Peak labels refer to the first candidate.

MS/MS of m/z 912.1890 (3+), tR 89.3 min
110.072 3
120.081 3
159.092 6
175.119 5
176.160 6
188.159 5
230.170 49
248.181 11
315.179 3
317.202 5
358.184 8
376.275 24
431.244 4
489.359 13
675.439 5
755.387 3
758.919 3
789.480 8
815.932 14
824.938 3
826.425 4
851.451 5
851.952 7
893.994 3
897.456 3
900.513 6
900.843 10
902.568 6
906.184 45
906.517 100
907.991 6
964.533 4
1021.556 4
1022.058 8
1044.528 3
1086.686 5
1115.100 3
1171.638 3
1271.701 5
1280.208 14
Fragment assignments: 376.275 [y1], 489.359 [y2], 675.439 [y3], 789.480 [y4], 902.568 [y5], 1086.686 [y7], 317.202 [b1], 431.244 [b2], 1022.058 [b16-NH3^2+], 1115.100 [b17-NH3^2+], 1171.638 [b18-NH3^2+], 906.517 [precursor-NH3^3+], 120.081 [imm(F)], 159.092 [imm(W)], 230.170 [intact tag]
Match: [TMT6plex]-SNVAATAAFNK[TMT6plex]DALLNWLK[TMT6plex] (0.85)
Modified residues: a TMT 6/10/11-plex tag on the N-terminus, a TMT 6/10/11-plex tag on K11 and a TMT 6/10/11-plex tag on K19
Calculated monoisotopic mass: 2733.5786 Da
Error: -12.2 ppm
Explained intensity: 57%
Bond coverage: 8 of 18
Protein: Phosphatidylinositol 4,5-bisphosphate 3-kinase catalytic subunit beta isoform (Pik3cb, Q8BTI9)
Protein positions: 862-880
Taxon: Mus musculus
Specificity: one end was not made by the enzyme

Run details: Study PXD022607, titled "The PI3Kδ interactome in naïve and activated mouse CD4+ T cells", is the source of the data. Source species: Mus musculus. Streptavidin pull-down of p110δ-AviTag or control from lysates; in-gel trypsin digestion; TMT10plex labelling; high-pH reversed-phase fractionation; nLC-MS/MS on Q Exactive Plus with HCD. Recorded for this sample: material: CD4+ T cell blasts; extract: streptavidin affinity purification; mixed: p110δ-AviTag vs control pull-down, unstimulated vs TCR-stimulated. Proteolysis was carried out with trypsin. Acquisition: HCD on Q Exactive Plus.